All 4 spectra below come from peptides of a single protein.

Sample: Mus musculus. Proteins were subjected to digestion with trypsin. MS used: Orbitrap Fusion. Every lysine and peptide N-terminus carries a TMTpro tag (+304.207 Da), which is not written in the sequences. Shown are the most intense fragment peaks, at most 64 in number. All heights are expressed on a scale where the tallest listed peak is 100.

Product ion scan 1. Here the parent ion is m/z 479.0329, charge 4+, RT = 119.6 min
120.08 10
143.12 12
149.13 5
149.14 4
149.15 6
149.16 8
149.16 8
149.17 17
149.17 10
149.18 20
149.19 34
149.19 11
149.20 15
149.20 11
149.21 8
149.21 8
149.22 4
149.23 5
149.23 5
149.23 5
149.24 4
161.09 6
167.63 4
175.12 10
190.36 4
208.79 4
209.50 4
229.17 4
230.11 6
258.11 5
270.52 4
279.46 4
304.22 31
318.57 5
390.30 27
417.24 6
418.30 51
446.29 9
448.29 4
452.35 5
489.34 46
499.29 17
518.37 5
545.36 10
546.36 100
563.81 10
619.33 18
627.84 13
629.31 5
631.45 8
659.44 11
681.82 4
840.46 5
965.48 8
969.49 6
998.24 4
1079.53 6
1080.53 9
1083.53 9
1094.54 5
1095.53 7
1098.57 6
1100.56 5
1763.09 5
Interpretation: LAGIQEFQDKR
Match confidence: very strong, 99%
Labelled peaks:
175.12 → y1
304.22 → y2++
499.29 → y5++
563.81 → y6++
627.84 → y7++
418.30 → b1
489.34 → b2
546.36 → b3
659.44 → b4
417.24 → y4-NH3++
619.33 → y7-NH3++
390.30 → a1
518.37 → a3
631.45 → a4
230.11 → internal QE-CO
258.11 → internal QE
120.08 → immonium F

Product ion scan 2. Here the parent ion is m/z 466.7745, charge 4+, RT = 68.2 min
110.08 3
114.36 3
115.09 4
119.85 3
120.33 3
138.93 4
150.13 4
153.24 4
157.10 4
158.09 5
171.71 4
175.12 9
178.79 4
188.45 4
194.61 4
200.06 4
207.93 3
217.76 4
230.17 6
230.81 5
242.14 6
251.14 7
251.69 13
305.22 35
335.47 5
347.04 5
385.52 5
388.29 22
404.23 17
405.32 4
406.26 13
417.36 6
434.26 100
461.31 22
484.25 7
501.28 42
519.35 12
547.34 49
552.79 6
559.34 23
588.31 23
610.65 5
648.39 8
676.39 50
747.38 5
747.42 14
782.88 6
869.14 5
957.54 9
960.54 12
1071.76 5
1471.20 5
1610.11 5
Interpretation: EIEAPKSPGTAR
Match confidence: very strong, 99%
Labelled peaks:
175.12 → y1
404.23 → y4
501.28 → y5
251.14 → y5++
588.31 → y6
559.34 → y8++
434.26 → b1
547.34 → b2
676.39 → b3
747.42 → b4
158.09 → y1-NH3
484.25 → y5-NH3
242.14 → y5-H2O++
406.26 → a1
519.35 → a2
648.39 → a3
305.22 → cleaved tag

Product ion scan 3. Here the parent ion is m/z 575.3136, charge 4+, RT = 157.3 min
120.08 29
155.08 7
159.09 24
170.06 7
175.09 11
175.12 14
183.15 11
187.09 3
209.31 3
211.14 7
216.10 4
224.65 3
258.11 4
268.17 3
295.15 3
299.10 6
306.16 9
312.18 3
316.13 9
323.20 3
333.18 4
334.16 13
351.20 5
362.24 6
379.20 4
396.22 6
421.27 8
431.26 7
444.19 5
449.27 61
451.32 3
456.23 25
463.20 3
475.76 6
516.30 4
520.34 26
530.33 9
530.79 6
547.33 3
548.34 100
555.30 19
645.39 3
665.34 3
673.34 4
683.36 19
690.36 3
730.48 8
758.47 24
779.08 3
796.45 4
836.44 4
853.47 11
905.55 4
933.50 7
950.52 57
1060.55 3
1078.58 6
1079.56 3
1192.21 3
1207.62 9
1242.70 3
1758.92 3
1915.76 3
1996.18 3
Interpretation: GSVPLFWEQPGLQVGSHR
Match confidence: very strong, 99%
Labelled peaks:
175.12 → y1
312.18 → y2
456.23 → y4
555.30 → y5
683.36 → y6
796.45 → y7
853.47 → y8
950.52 → y9
475.76 → y9++
1078.58 → y10
1207.62 → y11
362.24 → b1
449.27 → b2
548.34 → b3
645.39 → b4
758.47 → b5
905.55 → b6
295.15 → y2-NH3
665.34 → y6-H2O
333.18 → y6-H2O++
836.44 → y8-NH3
933.50 → y9-NH3
530.79 → y10-H2O++
431.26 → b2-H2O
530.33 → b3-H2O
421.27 → a2
520.34 → a3
730.48 → a5
155.08 → internal PG
183.15 → internal PL-CO
211.14 → internal PL
258.11 → internal EQ
268.17 → internal PGL
306.16 → internal FW-CO
316.13 → internal WE
334.16 → internal FW
396.22 → internal QPGL
444.19 → internal WEQ
463.20 → internal FWE
673.34 → internal PLFWE
120.08 → immonium F
159.09 → immonium W

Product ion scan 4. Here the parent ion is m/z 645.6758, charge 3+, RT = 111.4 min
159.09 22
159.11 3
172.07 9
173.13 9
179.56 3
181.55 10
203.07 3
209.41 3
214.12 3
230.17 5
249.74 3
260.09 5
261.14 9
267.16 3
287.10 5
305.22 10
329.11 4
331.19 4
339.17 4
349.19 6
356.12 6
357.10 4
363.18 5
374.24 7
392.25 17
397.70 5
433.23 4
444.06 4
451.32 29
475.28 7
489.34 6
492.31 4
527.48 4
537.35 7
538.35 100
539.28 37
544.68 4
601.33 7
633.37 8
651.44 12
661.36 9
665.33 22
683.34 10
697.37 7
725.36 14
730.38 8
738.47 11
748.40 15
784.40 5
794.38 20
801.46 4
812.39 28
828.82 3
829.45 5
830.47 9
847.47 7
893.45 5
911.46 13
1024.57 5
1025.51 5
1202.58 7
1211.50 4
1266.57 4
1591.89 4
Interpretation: SM[+15.9949]WSVNGDSISK
Match confidence: very strong, 99%
Labelled peaks:
451.32 → y1
538.35 → y2
651.44 → y3
738.47 → y4
1024.57 → y7
392.25 → b1
539.28 → b2
725.36 → b3
812.39 → b4
911.46 → b5
1025.51 → b6
475.28 → b2-CH4SO
661.36 → b3-CH4SO
748.40 → b4-CH4SO
794.38 → b4-H2O
847.47 → b5-CH4SO
893.45 → b5-H2O
1266.57 → b9-H2O
697.37 → a3
784.40 → a4
172.07 → internal NG
203.07 → internal DS
214.12 → internal VN
260.09 → internal GDS
287.10 → internal NGD
159.09 → immonium W
305.22 → cleaved tag

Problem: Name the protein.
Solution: Synaptojanin-1 (Synj1, Q8CHC4).